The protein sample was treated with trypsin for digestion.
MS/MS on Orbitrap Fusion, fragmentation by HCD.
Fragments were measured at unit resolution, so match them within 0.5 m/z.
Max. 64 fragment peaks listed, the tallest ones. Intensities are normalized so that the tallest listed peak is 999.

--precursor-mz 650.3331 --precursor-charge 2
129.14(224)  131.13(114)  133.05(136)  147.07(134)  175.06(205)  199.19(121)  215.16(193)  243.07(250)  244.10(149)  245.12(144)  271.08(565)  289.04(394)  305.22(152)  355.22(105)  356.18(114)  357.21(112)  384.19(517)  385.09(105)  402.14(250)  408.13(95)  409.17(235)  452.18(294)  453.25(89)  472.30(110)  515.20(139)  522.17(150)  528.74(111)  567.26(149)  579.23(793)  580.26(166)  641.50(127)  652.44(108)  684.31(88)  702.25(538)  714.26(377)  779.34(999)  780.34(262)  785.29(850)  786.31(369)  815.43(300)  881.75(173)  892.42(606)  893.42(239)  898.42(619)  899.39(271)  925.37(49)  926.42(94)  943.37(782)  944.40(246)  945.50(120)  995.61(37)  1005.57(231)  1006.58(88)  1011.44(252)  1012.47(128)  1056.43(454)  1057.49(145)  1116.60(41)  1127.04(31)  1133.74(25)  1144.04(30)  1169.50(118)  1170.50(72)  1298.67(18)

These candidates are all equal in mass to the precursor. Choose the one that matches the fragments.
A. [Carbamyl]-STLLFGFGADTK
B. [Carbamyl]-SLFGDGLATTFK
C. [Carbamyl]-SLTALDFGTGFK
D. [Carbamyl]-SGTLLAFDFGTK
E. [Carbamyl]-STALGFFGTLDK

Option D: [Carbamyl]-SGTLLAFDFGTK.

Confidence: 0.85
Labelled peaks:
785.29: y7
898.42: y8
271.08: b3-H2O
384.19: b4-H2O or y7-H2O++
289.04: b3
714.26: y6
786.31: y7 M+1
452.18: y4
899.39: y8 M+1
1011.44: y9
402.14: b4
305.22: y3
567.26: y5
515.20: b5
147.07: y1
1012.47: y9 M+1
641.50: p-H2O++
1169.50: y11
131.13: b1
453.25: y4 M+1
1170.50: y11 M+1
995.61: b9